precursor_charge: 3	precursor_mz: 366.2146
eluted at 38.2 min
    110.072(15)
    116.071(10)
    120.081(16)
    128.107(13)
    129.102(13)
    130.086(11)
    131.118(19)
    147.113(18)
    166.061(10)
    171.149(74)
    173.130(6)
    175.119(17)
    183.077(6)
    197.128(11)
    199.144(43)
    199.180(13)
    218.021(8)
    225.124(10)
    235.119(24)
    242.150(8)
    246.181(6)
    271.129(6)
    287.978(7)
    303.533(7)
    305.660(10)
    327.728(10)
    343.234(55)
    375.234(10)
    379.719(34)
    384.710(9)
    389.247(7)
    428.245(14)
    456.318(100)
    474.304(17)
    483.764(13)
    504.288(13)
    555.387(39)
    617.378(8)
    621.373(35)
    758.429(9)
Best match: LQPHFVTVR (prob. 99%)
Elemental formula: C51H81N15O12 | Mass error: +2.8 ppm | Order not fixed by the main ion series: L1-Q2, T7-V8
Fragment ions:
ion	m/z
immonium H	110.072
immonium F	120.081
y1	175.119
b2-NH3	225.124
b2	242.150
y3	375.234
y6++	379.719
y7++	428.245
y4	474.304
y8-NH3++	483.764
y5	621.373
y6	758.429

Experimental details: The sample analysed here came from Cohnella sp. Experimental condition: strain: 56 VKM B-36720; genome: JAZDQE000000000; material: culture supernatant (secretome); extract: in-gel tryptic digest. Digestion: trypsin. Spectra were recorded on Q Exactive HF using HCD fragmentation.